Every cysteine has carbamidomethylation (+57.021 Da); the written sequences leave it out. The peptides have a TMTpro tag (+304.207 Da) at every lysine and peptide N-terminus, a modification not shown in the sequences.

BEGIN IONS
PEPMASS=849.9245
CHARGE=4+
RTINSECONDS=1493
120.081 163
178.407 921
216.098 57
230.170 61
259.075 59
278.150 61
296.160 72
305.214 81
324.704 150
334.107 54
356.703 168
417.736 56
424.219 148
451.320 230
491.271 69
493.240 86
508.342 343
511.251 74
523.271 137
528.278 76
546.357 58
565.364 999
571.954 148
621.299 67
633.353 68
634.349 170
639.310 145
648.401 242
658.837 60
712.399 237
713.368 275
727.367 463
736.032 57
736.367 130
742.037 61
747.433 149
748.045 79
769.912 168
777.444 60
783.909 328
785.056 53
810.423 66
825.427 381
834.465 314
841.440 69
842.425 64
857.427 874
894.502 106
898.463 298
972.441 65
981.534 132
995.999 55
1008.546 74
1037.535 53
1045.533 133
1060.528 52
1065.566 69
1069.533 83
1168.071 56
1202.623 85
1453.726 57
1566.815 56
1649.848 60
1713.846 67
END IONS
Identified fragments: 451.320 y1+, 508.342 y2+, 565.364 y3+, 712.399 y4+, 356.703 y4++, 841.440 y5+, 898.463 y6+, 1045.533 y7+, 523.271 y7++, 842.425 y13++, 634.349 b3+, 747.433 b4+, 894.502 b5+, 1008.546 b6+, 1065.566 b7+, 1202.623 b8+, 658.837 b10++, 1453.726 b11+, 727.367 b11++, 1566.815 b12+, 783.909 b12++, 1713.846 b13+, 857.427 b13++, 571.954 b13+++, 742.037 b18+++, 648.401 y4-CH4SO+, 324.704 y4-CH4SO++, 777.444 y5-CH4SO+, 834.465 y6-CH4SO+, 981.534 y7-CH4SO+, 491.271 y7-CH4SO++, 736.367 y11-H2O++, 810.423 y13-CH4SO++, 1649.848 b13-CH4SO+, 995.999 b16-H2O++, 1060.528 b17-NH3++, 1168.071 b19-NH3++, 216.098 int(QS), 278.150 int(PPT-H2O), 296.160 int(PPT), 334.107 int(GEM(+15.99)), 424.219 int(PPTQ), 511.251 int(PPTQS), 639.310 int(PPTQSQ), 120.081 Imm-F, 305.214 whole tag
Proposed sequence: SNQLFNGHGGHIM(+15.99)PPTQSQFGEM(+15.99)GGK
Certainty: near certain, 99%
Mods: oxidation on M13 and oxidation on M23
Elemental formula: C134[13C]14H228N38[15N]4O45S2
Theoretical neutral mass: 3395.6636 Da
Mass error: +1.5 ppm
Matched intensity: 74%
Cleavages seen: 18 of 25
Protein match: Eukaryotic translation initiation factor 4 gamma 2 (EIF4G2, P78344)
Residues: 403-428
Precursor neutral mass: 3395.669 Da
Residues the ladder does not order: S1-Q3, P14-S18

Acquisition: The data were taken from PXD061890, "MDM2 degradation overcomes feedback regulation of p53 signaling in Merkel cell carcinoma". Sample source (organism): Homo sapiens. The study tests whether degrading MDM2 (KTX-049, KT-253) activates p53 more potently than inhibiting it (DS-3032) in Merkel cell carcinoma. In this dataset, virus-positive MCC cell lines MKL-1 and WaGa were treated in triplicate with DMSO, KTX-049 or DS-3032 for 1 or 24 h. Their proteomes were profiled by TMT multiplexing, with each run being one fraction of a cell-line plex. Digestion was done with trypsin. The measurements used Orbitrap Fusion Lumos as the mass spectrometer and HCD for fragmentation.